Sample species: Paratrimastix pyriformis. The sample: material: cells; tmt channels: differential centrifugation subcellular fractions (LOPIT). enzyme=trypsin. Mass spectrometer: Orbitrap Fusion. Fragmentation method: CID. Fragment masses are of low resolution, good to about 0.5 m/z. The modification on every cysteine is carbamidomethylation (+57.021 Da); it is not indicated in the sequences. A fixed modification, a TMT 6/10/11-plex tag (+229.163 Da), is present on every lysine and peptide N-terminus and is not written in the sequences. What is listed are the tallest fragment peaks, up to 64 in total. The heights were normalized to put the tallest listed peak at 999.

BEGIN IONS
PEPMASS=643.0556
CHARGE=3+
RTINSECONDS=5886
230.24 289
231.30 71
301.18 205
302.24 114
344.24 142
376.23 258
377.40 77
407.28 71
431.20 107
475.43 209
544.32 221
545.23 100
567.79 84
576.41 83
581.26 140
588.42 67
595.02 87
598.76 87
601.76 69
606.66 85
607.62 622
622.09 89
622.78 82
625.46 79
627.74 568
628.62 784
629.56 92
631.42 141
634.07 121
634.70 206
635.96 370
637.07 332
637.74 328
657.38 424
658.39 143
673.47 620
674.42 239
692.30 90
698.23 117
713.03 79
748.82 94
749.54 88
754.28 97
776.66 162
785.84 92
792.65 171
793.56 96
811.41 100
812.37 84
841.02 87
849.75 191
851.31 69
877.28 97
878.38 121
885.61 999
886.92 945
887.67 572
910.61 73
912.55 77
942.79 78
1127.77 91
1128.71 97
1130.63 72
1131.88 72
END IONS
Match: NSLLPGTWRPTVK
Estimated probability: 0.99
Molecular formula: C83[13C]8H149N21[15N]2O22
Precursor mass error: -0.4 ppm
Intensity explained: 33%
Peptide ends: one end was not made by the enzyme
Labelled peaks:
| m/z | ion |
|---|---|
| 344.24 | b1 |
| 376.23 | y1 |
| 377.40 | y1 iso1 |
| 431.20 | b2 |
| 475.43 | y2 |
| 544.32 | b3 |
| 545.23 | b3 iso1 |
| 576.41 | y3 |
| 627.74 | b9++ |
| 635.96 | y9++ |
| 657.38 | b4 |
| 658.39 | b4 iso1 |
| 673.47 | y4 |
| 674.42 | y4 iso1 |
| 692.30 | y10++ |
| 776.66 | b12++ |
| 792.65 | y12++ |
| 811.41 | b6 |
| 912.55 | b7 |